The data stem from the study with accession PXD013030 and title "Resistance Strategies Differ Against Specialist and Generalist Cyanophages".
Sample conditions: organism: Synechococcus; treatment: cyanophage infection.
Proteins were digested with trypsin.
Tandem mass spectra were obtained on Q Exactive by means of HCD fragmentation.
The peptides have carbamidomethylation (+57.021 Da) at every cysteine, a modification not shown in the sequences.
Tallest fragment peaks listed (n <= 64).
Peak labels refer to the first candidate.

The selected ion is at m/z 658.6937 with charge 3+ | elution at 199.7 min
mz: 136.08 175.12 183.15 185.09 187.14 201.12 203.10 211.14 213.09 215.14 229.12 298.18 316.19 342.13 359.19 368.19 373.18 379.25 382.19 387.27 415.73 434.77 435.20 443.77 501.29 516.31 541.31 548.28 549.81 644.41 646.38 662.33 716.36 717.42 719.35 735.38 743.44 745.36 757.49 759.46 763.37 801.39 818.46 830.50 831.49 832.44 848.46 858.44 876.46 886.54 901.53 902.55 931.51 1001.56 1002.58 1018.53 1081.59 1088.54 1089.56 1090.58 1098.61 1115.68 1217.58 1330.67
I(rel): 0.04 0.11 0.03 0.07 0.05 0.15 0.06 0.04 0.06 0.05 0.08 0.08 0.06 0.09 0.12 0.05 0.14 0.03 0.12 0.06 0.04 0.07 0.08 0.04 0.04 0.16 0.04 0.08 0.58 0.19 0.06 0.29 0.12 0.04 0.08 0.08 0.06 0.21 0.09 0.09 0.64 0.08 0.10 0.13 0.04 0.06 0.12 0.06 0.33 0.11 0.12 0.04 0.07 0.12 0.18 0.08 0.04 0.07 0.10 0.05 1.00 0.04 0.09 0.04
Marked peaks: y1 +R = 175.12 | y3 +LV = 387.27 | y4 +E = 516.31 | y5 +K = 644.41 | y6 +L = 757.49 | y6++ = 379.25 | y7 +E = 886.54 | y7++ = 443.77 | y8 +D = 1001.56 | y8++ = 501.29 | y9 +P = 1098.61 | y9++ = 549.81 | b3 +RYD = 435.20 | b4 +L = 548.28 | b5 +N = 662.33 | b6 +T = 763.37 | b6++ = 382.19 | b7 +L = 876.46 | b9 +PD = 1088.54 | b10 +E = 1217.58 | b11 +L = 1330.67 | y7-H2O++ = 434.77 | y9-NH3 = 1081.59 | b6-H2O = 745.36 | b6-H2O++ = 373.18 | b7-H2O = 858.44 | a6 = 735.38 | a7 = 848.46 | int. LP-CO = 183.15 | int. PD-CO = 185.09 | int. TL-CO = 187.14 | int. DL-CO = 201.12 | int. LP = 211.14 | int. PD = 213.09 | int. TL = 215.14 | int. DL = 229.12 | int. PDE = 342.13 | Y immonium = 136.08
Possible sequences:
- RYDLNTLPDELKELVR, 99%
Modified residues: none
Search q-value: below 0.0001
Residues the ladder does not order: R1-D3, L14-V15